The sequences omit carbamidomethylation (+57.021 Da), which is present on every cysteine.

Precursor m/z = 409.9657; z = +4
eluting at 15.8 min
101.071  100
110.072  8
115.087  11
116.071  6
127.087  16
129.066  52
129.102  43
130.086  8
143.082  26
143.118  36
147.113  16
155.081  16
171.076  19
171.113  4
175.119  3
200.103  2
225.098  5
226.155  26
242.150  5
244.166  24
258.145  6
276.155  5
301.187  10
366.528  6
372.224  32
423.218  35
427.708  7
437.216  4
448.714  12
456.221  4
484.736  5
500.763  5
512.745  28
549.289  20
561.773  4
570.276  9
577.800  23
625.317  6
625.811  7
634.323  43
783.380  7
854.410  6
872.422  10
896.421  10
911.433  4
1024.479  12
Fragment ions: 101.071 -> a2+, 115.087 -> internal AA-CO, 127.087 -> internal PG-CO, 129.066 -> b2+, 129.102 -> y1-H2O+, 130.086 -> y1-NH3+, 143.082 -> internal AA, 143.118 -> internal GI-CO, 147.113 -> y1+, 155.081 -> internal PG, 171.113 -> internal GI, 200.103 -> b3+, 226.155 -> y2-H2O+, 242.150 -> internal AGI, 244.166 -> y2+, 301.187 -> y3+, 423.218 -> y13+++, 625.317 -> b14++, 625.811 -> y13-NH3++, 634.323 -> y13++
Leading candidate: GAAGIPGPKGDRGDSGPK (0.90)
Monoisotopic mass: 1635.8329 Da | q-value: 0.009

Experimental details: The proteins underwent trypsin digestion. These spectra were measured on Q Exactive.